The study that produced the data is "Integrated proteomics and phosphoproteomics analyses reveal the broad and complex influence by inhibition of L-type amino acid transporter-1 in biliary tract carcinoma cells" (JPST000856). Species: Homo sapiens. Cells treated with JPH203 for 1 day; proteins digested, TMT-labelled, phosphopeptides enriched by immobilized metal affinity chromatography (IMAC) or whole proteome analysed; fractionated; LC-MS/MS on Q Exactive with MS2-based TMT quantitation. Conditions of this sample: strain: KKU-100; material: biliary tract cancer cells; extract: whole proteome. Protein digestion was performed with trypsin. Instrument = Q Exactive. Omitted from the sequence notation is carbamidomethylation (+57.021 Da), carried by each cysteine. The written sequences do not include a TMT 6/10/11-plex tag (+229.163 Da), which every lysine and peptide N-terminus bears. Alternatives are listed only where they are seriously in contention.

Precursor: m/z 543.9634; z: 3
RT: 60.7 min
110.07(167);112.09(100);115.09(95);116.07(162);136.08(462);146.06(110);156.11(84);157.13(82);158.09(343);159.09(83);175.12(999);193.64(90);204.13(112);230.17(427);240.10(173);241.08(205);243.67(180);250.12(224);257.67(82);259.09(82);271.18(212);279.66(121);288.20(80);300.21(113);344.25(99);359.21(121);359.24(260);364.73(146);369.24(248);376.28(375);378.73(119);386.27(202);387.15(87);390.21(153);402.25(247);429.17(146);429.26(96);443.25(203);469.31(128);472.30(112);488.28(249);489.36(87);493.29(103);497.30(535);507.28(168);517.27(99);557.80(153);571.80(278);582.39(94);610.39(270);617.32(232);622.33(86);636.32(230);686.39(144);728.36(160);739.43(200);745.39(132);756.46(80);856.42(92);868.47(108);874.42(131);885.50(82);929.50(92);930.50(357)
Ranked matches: {"RQLEEQEEALR": 0.99}
Matched intensity: 55%
Cleavages seen: 9 of 10
Source protein: Death-inducer obliterator 1 (DIDO1, Q9BTC0)
Observed mass: 1628.868 Da
Explained peaks:
m/z 175.12: y1
m/z 288.20: y2
m/z 359.24: y3
m/z 488.28: y4
m/z 617.32: y5
m/z 745.39: y6
m/z 874.42: y7
m/z 386.27: b1
m/z 193.64: b1^2
m/z 257.67: b2^2
m/z 756.46: b4
m/z 378.73: b4^2
m/z 885.50: b5
m/z 443.25: b5^2
m/z 507.28: b6^2
m/z 571.80: b7^2
m/z 636.32: b8^2
m/z 158.09: y1-NH3
m/z 271.18: y2-NH3
m/z 728.36: y6-NH3
m/z 856.42: y7-H2O
m/z 497.30: b2-NH3
m/z 610.39: b3-NH3
m/z 739.43: b4-NH3
m/z 868.47: b5-NH3
m/z 241.08: internal-EE-H2O
m/z 259.09: internal-EE
m/z 387.15: internal-EEQ
m/z 112.09: imm. R-NH3
m/z 230.17: whole tag